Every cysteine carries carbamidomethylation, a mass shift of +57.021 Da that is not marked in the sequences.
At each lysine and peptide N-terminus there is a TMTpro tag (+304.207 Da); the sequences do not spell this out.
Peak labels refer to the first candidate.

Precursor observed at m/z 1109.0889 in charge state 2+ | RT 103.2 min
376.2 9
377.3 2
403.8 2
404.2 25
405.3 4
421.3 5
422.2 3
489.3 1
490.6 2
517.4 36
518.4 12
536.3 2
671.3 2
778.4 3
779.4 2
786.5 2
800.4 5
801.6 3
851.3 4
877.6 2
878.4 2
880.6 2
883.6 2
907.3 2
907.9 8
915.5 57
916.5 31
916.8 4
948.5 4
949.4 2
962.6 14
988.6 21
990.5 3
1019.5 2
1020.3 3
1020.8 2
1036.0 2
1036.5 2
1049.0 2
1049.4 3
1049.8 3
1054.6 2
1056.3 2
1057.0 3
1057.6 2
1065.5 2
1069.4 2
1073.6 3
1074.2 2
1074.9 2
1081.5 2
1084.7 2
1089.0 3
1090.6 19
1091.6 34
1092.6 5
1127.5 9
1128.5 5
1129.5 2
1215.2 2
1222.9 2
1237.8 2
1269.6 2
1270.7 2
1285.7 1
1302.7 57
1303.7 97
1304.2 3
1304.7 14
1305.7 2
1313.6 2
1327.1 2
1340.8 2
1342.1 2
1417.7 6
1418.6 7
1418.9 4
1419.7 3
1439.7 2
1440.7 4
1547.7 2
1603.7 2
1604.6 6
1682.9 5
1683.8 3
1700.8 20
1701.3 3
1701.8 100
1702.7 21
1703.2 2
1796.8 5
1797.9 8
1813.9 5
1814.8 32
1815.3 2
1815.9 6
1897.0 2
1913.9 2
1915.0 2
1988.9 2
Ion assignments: 1302.7 is y12 | 915.5 is b6 | 517.4 is b2 | 916.5 is b6 isotope | 404.2 is b1 | 1700.8 is y16 | 1090.6 is y10 | 518.4 is b2 isotope | 376.2 is a1 | 1127.5 is b8 | 907.9 is y17^2 | 1417.7 is y13 | 1128.5 is b8 isotope | 421.3 is y3 | 800.4 is b5 | 1813.9 is y17 | 1682.9 is y16-H2O | 405.3 is b1 isotope | 948.5 is y8 | 1073.6 is y10-NH3 | 778.4 is y6 | 801.6 is b5 isotope | 1340.8 is b11 | 1269.6 is b10 | 1439.7 is b12 | 1019.5 is y9 | 671.3 is b4 | 536.3 is y4 | 949.4 is y8 isotope | 1270.7 is b10 isotope | 779.4 is y6 isotope
Sequences that fit:
1. VLPGEDPDAAAVLEDVFR, near certain
Elemental formula: C93[13C]7H158N22[15N]2O32
Theoretical neutral mass: 2216.1650 Da
Intensity explained: 41%
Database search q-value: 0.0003
Stretches of unproven order: P3-G4, P7-D8, L13-E14, V16-R18

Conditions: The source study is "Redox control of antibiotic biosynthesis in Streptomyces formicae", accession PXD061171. Taxonomy: Streptomyces formicae. Experimental condition: material: whole-cell biomass; medium: SFM agar; time: 5 days growth. enzyme=trypsin. Acquired on Orbitrap Eclipse with CID. Fragment m/z values are accurate only to about 0.5.